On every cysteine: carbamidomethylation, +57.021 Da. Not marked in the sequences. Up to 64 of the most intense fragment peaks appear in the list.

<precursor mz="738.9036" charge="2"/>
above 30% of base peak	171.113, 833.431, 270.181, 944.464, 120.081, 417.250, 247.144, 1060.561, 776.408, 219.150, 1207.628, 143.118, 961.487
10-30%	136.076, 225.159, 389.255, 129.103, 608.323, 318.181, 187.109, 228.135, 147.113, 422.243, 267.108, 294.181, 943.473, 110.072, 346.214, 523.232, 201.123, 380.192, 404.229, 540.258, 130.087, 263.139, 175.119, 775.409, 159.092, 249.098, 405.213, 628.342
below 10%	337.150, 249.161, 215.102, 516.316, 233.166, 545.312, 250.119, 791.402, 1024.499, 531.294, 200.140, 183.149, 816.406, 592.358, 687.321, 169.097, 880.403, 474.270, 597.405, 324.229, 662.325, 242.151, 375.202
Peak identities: 120.081 = imm(F), 129.103 = y1-H2O, 130.087 = y1-NH3, 143.118 = a2, 147.113 = y1, 159.092 = imm(W), 169.097 = PA internal, 171.113 = b2, 200.140 = VQ-CO internal, 219.150 = VF-CO internal, 228.135 = VQ internal, 247.144 = VF internal, 270.181 = b3, 294.181 = y2, 318.181 = AVF internal, 346.214 = VFV internal, 375.202 = FVQ internal, 380.192 = y6-NH3^2, 389.255 = a4, 404.229 = y3-H2O, 405.213 = y3-NH3, 417.250 = b4, 422.243 = y3, 474.270 = VFVQ internal, 516.316 = b5, 608.323 = y4, 662.325 = y5-NH3, 776.408 = y6, 816.406 = y7-NH3, 833.431 = y7, 944.464 = y8-NH3, 961.487 = y8, 1060.561 = y9, 1207.628 = y10
Hits:
- VAVFVQGPAWQFK: 0.99
Mods: none
Chemical formula: C73H105N17O16
Calculated mass: 1475.7925 Da
Share of listed intensity explained: 77%
Protein: Parafibromin (CDC73, Q6P1J9)
Protein's organism: Homo sapiens
Order taken from the database: V1-A2, P8-A9

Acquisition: Sample origin: Homo sapiens. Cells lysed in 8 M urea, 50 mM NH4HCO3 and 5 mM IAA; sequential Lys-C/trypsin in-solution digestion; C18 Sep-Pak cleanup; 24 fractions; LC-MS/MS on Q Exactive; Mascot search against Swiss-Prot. The fragments were produced by HCD.